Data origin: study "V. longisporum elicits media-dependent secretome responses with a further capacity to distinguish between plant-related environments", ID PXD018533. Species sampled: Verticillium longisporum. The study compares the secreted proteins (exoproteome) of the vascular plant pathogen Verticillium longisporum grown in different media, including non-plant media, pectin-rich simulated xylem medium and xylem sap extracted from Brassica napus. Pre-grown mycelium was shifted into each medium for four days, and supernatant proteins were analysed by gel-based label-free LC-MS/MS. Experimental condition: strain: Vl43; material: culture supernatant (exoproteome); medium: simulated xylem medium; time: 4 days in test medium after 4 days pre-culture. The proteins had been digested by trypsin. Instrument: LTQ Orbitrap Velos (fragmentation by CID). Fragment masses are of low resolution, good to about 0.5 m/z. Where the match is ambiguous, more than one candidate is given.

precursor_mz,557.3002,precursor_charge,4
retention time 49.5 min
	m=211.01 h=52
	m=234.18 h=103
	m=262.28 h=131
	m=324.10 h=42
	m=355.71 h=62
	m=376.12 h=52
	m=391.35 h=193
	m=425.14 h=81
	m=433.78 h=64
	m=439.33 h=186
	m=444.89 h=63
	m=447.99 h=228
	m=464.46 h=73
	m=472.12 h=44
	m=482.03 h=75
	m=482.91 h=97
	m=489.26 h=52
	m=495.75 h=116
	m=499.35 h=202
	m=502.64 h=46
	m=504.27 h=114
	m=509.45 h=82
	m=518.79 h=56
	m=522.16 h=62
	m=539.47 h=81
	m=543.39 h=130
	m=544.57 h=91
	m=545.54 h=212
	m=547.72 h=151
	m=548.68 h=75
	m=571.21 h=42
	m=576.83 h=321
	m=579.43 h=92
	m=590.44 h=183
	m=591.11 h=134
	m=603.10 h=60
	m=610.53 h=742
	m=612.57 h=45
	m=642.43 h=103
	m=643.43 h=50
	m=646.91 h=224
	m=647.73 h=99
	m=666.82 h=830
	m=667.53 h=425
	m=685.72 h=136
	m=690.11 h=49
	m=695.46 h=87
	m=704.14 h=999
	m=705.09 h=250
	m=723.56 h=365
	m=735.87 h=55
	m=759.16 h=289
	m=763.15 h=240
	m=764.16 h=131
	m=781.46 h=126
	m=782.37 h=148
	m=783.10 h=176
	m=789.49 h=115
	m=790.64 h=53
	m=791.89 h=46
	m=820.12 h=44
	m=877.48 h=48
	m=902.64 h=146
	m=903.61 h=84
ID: KELQPNALISEIYDSGAIHK
Conf.: 99%
Mods: none
Molecular formula: C99H160N26O32
Matched intensity: 37%
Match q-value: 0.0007
Neutral mass: 2225.172 Da
Specificity: one end was not made by the enzyme
Order not shown by the fragments: K1-Q4, P5-N6, E11-K20
Peak labels:
666.82,y12 2+
610.53,y11 2+
723.56,y13 2+
576.83,y16 3+
759.16,y14 2+
447.99,b8 2+
499.35,b4
391.35,b7 2+
547.72,b10 2+
781.46,b7
504.27,b9 2+
482.91,y13 3+
877.48,b8-NH3